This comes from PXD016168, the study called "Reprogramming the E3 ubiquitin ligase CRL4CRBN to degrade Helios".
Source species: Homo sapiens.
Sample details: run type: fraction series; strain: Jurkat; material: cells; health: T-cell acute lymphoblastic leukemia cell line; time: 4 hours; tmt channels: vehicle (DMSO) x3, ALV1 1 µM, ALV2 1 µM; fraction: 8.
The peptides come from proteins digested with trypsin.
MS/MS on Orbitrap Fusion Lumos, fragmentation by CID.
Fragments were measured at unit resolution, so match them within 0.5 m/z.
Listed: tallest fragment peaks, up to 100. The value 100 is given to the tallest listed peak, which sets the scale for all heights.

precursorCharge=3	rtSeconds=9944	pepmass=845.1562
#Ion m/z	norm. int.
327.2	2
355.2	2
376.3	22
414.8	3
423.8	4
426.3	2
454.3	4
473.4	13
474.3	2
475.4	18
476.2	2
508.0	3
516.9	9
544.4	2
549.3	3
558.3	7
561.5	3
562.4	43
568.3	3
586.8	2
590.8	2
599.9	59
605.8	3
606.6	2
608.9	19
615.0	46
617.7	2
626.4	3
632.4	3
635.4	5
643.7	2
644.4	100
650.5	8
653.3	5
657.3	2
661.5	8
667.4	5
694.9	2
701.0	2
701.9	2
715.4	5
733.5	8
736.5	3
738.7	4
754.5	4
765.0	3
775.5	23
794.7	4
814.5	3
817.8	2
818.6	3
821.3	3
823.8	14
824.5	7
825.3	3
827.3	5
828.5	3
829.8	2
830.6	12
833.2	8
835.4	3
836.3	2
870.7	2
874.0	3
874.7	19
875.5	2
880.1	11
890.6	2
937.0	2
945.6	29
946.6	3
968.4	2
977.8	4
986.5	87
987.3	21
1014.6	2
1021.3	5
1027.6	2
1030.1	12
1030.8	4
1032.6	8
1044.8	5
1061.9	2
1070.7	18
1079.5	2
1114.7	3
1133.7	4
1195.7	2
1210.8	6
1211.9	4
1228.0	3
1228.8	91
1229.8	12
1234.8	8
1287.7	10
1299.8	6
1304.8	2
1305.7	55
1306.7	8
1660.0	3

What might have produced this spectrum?
[+229.1629]-SLSDTLVSTTAPSGIVNVSVK[+229.1629]
ID confidence: 0.99
Close rivals: none

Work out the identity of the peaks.
376.3,y1+
475.4,y2+
562.4,y3+
661.5,y4+
775.5,y5+
874.7,y6+
1044.8,y8+
1228.8,y10+
615.0,y10++
1299.8,y11+
650.5,y11++
701.0,y12++
632.4,b4+
733.5,b5+
945.6,b7+
473.4,b7++
1032.6,b8+
516.9,b8++
1133.7,b9+
1234.8,b10+
1305.7,b11+
701.9,b12++
1660.0,b15+
830.6,b15++
880.1,b16++
986.5,b18++
1030.1,b19++
1210.8,y10-H2O+
715.4,b5-H2O+
1014.6,b8-H2O+
608.9,b10-H2O++
1287.7,b11-H2O+
1070.7,b20-H2O++
818.6,a6+
644.4,b11-H2O++ or y4-NH3+
476.2,y2+ 13C
875.5,y6+ 13C
946.6,b7+ 13C
1211.9,y10-H2O+ 13C
1229.8,y10+ 13C
1306.7,b11+ 13C

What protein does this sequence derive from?
Protein TASOR 2 (TASOR2, Q5VWN6), residues 1586 to 1606.

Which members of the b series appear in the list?
b4, b5, b7, b8, b9, b10, b11, b12, b15, b16, b18 and b19.